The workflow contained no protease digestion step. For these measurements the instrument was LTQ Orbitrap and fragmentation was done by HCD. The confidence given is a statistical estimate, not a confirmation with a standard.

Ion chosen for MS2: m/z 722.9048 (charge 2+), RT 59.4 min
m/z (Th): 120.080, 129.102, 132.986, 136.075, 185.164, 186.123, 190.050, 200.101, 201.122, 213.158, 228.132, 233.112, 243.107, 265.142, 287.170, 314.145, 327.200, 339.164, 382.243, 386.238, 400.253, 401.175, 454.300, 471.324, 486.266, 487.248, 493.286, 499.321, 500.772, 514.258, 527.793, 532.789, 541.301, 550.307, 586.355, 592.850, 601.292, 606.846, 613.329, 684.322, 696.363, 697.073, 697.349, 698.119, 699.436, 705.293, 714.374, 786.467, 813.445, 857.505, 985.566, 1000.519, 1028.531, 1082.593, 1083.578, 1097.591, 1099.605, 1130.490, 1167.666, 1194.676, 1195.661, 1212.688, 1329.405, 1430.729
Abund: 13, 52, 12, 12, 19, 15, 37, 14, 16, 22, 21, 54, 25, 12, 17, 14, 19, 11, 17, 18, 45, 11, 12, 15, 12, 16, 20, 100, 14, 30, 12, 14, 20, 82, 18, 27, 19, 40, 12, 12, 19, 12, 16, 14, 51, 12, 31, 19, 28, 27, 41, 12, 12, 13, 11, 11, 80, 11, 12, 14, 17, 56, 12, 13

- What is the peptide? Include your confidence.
  TGKLVSLSAQNLVD
Chance of being right: 99%
Next best: none

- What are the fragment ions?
  internal-LV-CO = 185.164 | internal-GK = 186.123 | internal-AQ = 200.101 | internal-SL = 201.122 | internal-LV = 213.158 | internal-NL = 228.132 | y2 = 233.112 | internal-QN = 243.107 | b3 = 287.170 | internal-AQN = 314.145 | internal-NLV = 327.200 | b4-H2O = 382.243 | b4 = 400.253 | internal-SAQN = 401.175 | a5 = 471.324 | b10^2 = 493.286 | b5 = 499.321 | b11-H2O^2 = 541.301 | b11^2 = 550.307 | b6 = 586.355 | b12^2 = 606.846 | b7 = 699.436 | b8 = 786.467 | b9 = 857.505 | b10 = 985.566 | b11 = 1099.605 | b12-H2O = 1194.676 | b12-NH3 = 1195.661 | b12 = 1212.688

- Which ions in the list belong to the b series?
  b3, b4, b5, b6, b7, b8, b9, b10, b11 and b12.

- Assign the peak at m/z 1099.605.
  Identity of m/z 1099.605: b11 - the first 11 residues (TGKLVSLSAQN), charge 1+.

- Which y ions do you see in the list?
  y2.

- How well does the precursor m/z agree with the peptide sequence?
  The calculated m/z equals 722.9039; accordingly, the error equals +1.2 ppm.